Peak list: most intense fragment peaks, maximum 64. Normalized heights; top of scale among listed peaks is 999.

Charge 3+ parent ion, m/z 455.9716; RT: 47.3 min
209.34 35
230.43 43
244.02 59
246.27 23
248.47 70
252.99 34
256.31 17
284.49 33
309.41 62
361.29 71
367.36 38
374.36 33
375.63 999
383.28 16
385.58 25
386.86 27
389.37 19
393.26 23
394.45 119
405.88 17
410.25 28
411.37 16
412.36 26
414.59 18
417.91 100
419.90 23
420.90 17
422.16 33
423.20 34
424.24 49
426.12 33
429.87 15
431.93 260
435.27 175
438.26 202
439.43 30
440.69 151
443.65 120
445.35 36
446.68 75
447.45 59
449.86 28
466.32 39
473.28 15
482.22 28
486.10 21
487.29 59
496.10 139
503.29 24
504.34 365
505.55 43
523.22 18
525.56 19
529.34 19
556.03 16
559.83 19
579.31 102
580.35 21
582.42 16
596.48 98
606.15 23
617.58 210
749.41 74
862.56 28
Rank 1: [TMT6plex]-HVLK[Acetyl]IQK[TMT6plex]
ID confidence: 99%
Modified residues: a TMT 6/10/11-plex tag on the N-terminus, acetylation on K4 and a TMT 6/10/11-plex tag on K7 | Elemental formula: C58[13C]8H114N14[15N]2O14 | Mass error: +1.5 ppm | Cleavages seen: 6 of 6 | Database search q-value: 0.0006 | Protein match: Nuclear cap-binding protein subunit 1 (NCBP1, Q09161) | Residues: 651-657 | Protein's organism: Homo sapiens | Observed mass: 1364.893 Da | Order not shown by the fragments: none
Marked peaks: b4^2 375.63; y2 504.34; b5^2 431.93; y3 617.58; a2 438.26; b6^2 496.10; y4^2 394.45; b3 579.31; b4 749.41; b2 466.32; b1 367.36; b5 862.56; b3+i 580.35

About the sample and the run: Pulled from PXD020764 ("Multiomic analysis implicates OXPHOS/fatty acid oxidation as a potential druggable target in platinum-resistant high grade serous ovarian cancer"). The sample is from Homo sapiens. Sample conditions: material: cells; health: high grade serous ovarian cancer; extract: acetyl-lysine peptide enrichment (acetylome); multiplexed conditions: cell line pairs (platinum-sensitive and resistant), carboplatin 8 h, 24 h or vehicle, plus bridge channel. Proteolysis: trypsin. Spectra were acquired by CID fragmentation; the instrument was Orbitrap Fusion. Fragments were measured at unit resolution, so match them within 0.5 m/z.